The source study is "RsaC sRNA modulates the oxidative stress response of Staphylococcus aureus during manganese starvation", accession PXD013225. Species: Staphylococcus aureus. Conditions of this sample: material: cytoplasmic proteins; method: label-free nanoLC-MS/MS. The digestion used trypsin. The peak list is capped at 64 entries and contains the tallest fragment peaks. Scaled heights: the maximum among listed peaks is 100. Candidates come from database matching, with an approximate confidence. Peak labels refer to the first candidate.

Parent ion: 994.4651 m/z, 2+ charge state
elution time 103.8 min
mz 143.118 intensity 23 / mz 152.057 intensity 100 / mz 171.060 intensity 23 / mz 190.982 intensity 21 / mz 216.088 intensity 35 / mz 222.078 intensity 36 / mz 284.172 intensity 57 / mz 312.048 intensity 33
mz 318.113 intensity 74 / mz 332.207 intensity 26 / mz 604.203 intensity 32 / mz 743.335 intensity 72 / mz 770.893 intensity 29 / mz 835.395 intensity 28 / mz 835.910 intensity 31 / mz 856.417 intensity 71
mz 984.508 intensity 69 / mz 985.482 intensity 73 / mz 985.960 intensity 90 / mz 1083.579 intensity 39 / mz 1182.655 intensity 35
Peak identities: {"y2 +HK": 284.172, "y6": 743.335, "y7 +L": 856.417, "y8 +K": 984.508, "y9 +V": 1083.579, "y10 +V": 1182.655, "y14++": 835.910, "b3 +MAD": 318.113, "precursor-NH3++": 985.960}
Candidate peptides:
#1 MADMNNEVVKLSEENHK | 90%
Modifications: none
Formula: C81H134N24O30S2
Calculated mass: 1986.9139 Da
Precursor mass error: +0.9 ppm
Intensity explained: 54%
Bonds covered: 7 of 16
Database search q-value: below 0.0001
Protein match: Cell cycle protein GpsB (gpsB, Q99U42)
Residues: 45-61
Observed mass: 1986.916 Da